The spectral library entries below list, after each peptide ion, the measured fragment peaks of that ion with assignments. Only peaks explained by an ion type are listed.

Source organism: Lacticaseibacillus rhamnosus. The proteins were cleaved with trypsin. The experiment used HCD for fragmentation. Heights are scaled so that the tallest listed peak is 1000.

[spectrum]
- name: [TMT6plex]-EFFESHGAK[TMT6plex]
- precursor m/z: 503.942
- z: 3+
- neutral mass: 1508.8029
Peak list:
110.071; 1000 imm. H / 120.081; 121 imm. F / 195.088; 39 int. HG / 197.103; 65 int. SH-CO
225.098; 100 int. SH / 230.170; 155 intact tag / 321.200; 351 y4++ / 359.213; 107 b1+
364.716; 86 y5++ / 376.276; 179 y1+ / 447.313; 222 y2+ / 494.742; 33 b6-H2O++
497.939; 68 parent-H2O+++ / 498.273; 71 parent-H2O+++ M+1 / 506.282; 188 b2+ / 532.256; 60 b7++
576.307; 34 y8++ / 625.355; 48 a3+ / 641.394; 67 y4+ / 653.350; 202 b3+
728.423; 60 y5+ / 754.399; 79 a4+ / 782.392; 369 b4+ / 841.428; 63 a5+
851.413; 129 b5-H2O+ / 869.425; 403 b5+
P(correct): 0.99

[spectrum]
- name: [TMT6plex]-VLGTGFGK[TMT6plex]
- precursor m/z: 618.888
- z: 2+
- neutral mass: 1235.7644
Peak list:
230.170; 1000 intact tag / 301.244; 444 a1+ / 329.239; 537 b1+ / 376.276; 148 y1+
433.298; 167 y2+ / 442.324; 366 b2+ / 499.344; 169 b3+ / 609.885; 146 parent-H2O++
637.390; 168 y4+ / 738.438; 242 y5+ / 795.456; 513 y6+ / 908.538; 572 y7+
P(correct): 0.99

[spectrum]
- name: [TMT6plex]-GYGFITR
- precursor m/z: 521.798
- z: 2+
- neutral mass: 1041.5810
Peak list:
112.087; 103 imm. R-NH3 / 120.081; 200 imm. F / 158.093; 214 y1-NH3+ / 175.119; 933 y1+
215.139; 39 int. IT / 230.170; 277 intact tag / 259.140; 382 y2-NH3+ / 259.196; 39 a1+
276.166; 54 y2+ / 287.192; 91 b1+ / 372.223; 41 y3-NH3+ / 422.260; 59 a2+
450.256; 82 b2+ / 507.277; 323 b3+ / 512.792; 158 parent-H2O++ / 593.339; 115 y5+
626.351; 272 a4+ / 654.345; 1000 b4+ / 739.437; 149 a5+ / 756.407; 75 y6+
767.429; 459 b5+ / 868.470; 192 b6+
P(correct): 0.99

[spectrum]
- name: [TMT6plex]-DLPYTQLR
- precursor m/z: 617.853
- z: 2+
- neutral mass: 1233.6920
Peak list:
136.076; 156 imm. Y / 158.093; 186 y1-NH3+ / 175.119; 599 y1+ / 230.170; 1000 intact tag
345.197; 886 b1+ / 430.287; 202 a2+ / 458.281; 827 b2+ / 718.398; 458 b4+
777.425; 729 y6+ / 801.432; 148 b5-H2O+ / 819.447; 249 b5+ / 890.511; 748 y7+
947.511; 324 b6+
P(correct): 0.99

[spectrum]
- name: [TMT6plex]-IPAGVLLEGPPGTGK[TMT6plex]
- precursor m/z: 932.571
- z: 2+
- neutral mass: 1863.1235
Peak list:
226.119; 54 int. PAG / 230.170; 671 intact tag / 315.260; 513 a1+ / 325.187; 115 int. PAGV
343.255; 1000 b1+ / 376.275; 65 y1+ / 433.298; 101 y2+ / 438.272; 107 int. PAGVL
511.344; 57 b3+ / 534.345; 52 y3+ / 551.356; 49 int. PAGVLL / 568.367; 73 b4+
639.439; 48 a5+ / 667.434; 126 b5+ / 688.419; 128 y5+ / 761.441; 128 y14++
780.520; 136 b6+ / 785.473; 404 y6+ / 842.494; 572 y7+ / 893.603; 111 b7+
923.561; 36 parent-H2O++ / 924.064; 61 parent-NH3++ / 953.526; 48 y8-H2O+ / 971.538; 227 y8+
1022.647; 145 b8+ / 1079.669; 101 b9+ / 1084.622; 173 y9+ / 1197.705; 139 y10+
1353.803; 49 y12+ / 1521.886; 443 y14+ / 1522.889; 468 y14+ M+1
P(correct): 0.99

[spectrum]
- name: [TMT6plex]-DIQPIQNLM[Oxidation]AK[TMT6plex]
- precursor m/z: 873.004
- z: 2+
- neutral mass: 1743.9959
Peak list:
230.170; 208 intact tag / 345.197; 186 b1+ / 376.276; 173 y1+ / 430.286; 83 a2+
447.312; 83 y2+ / 458.281; 144 b2+ / 530.350; 73 y3-CH4SO+ / 558.345; 79 a3+
586.340; 392 b3+ / 757.479; 59 y5-CH4SO+ / 768.485; 38 a5+ / 796.477; 34 b5+
841.006; 734 parent-CH4SO++ / 841.508; 1000 parent-CH4SO++ M+1 / 864.493; 49 parent-NH3++ / 885.533; 46 y6-CH4SO+
924.534; 60 b6+ / 1095.671; 167 y8-CH4SO+ / 1151.665; 45 b8+ / 1159.672; 96 y8+
P(correct): 0.99